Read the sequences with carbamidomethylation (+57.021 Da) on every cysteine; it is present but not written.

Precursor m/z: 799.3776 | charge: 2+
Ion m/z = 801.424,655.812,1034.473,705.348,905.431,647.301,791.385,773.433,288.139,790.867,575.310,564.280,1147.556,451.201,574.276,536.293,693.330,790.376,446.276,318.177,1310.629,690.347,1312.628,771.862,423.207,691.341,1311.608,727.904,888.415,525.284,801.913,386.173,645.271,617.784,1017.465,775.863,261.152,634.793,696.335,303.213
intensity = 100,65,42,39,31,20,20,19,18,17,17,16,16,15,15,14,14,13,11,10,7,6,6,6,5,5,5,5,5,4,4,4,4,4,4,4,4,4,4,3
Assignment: GMVYLENTDEKGNK [99%]
PTMs: none
Formula: C67H108N18O25S
Precursor mass error: -3.0 ppm
Explained intensity: 70%
Cleavages seen: 11 of 13
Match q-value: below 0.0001
Fragment annotation: 261.152 -> y2, 288.139 -> b3, 318.177 -> y3, 423.207 -> a4, 446.276 -> y4, 451.201 -> b4, 536.293 -> a5, 564.280 -> b5, 574.276 -> y10²⁺, 575.310 -> y5, 647.301 -> y11-NH3²⁺, 655.812 -> y11²⁺, 690.347 -> y6, 693.330 -> b6, 696.335 -> y12-H2O²⁺, 705.348 -> y12²⁺, 790.376 -> precursor-H2O²⁺, 790.867 -> precursor-NH3²⁺, 791.385 -> y7, 888.415 -> y8-NH3, 905.431 -> y8, 1017.465 -> y9-NH3, 1034.473 -> y9, 1147.556 -> y10, 1310.629 -> y11

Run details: The sample under study is from Flavobacterium sp. F52. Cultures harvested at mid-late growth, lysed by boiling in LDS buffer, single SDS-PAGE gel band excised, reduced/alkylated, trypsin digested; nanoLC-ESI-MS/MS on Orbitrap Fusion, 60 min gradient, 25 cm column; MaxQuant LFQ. Conditions of this sample: strain: DSM2064 (UW101); material: whole cells; medium: minimal A medium with xyloglucan. The proteins had been digested by trypsin. The peptides were measured on Orbitrap Fusion.